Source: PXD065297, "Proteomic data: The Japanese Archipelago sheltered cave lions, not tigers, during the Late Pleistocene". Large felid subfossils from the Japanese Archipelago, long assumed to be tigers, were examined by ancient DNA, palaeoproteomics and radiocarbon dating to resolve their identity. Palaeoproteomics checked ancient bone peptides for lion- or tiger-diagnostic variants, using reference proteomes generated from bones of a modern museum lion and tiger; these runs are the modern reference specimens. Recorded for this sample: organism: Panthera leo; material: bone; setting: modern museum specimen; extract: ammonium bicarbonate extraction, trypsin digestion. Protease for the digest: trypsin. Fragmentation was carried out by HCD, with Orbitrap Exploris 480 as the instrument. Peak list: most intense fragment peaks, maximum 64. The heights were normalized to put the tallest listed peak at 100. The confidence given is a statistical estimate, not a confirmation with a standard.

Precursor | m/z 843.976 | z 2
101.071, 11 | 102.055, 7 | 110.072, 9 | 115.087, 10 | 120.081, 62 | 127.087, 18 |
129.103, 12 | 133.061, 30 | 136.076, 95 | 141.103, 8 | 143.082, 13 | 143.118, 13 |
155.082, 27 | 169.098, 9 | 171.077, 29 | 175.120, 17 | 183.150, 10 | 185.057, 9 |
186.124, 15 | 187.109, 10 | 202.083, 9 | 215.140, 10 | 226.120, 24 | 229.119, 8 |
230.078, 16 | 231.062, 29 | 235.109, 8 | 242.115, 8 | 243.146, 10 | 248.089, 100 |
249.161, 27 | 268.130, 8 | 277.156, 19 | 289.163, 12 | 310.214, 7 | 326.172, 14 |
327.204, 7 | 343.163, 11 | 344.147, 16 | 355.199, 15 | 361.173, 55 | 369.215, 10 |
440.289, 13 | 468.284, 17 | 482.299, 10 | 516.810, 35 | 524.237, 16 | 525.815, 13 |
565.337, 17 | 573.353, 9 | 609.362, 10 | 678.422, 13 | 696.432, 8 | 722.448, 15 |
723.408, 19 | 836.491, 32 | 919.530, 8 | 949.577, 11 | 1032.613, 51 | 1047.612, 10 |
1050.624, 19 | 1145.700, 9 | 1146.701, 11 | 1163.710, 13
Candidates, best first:
* LPSGLPASLLTLYLDN	0.99
Molecular formula: C78H127N17O24
Calculated mass: 1685.9240 Da
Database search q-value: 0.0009
Protein: Lumican (LUM, A0A8C8WNA7)
Position in protein: 200-215
Precursor neutral mass: 1685.937 Da
Cleavage: one end was not made by the enzyme
Ions assigned: y_1 at 133.06 | imm Y at 136.08 | int. PA-CO at 141.10 | int. PA at 169.10 | a_2 at 183.15 | int. LT at 215.14 | int. LD at 229.12 | y_2-H2O at 230.08 | y_2-NH3 at 231.06 | int. PSG at 242.12 | y_2 at 248.09 | int. LY-CO at 249.16 | int. LY at 277.16 | a_4 at 327.20 | y_3-H2O at 343.16 | y_3-NH3 at 344.15 | b_4 at 355.20 | y_3 at 361.17 | int. LPAS at 369.22 | a_5 at 440.29 | b_5 at 468.28 | int. PASLL at 482.30 | y_4 at 524.24 | b_6 at 565.34 | b_8 at 723.41 | b_9 at 836.49 | b_10 at 949.58 | b_11-H2O at 1032.61 | b_11 at 1050.62 | b_12-H2O at 1145.70 | b_12-H2O 13C at 1146.70 | b_12 at 1163.71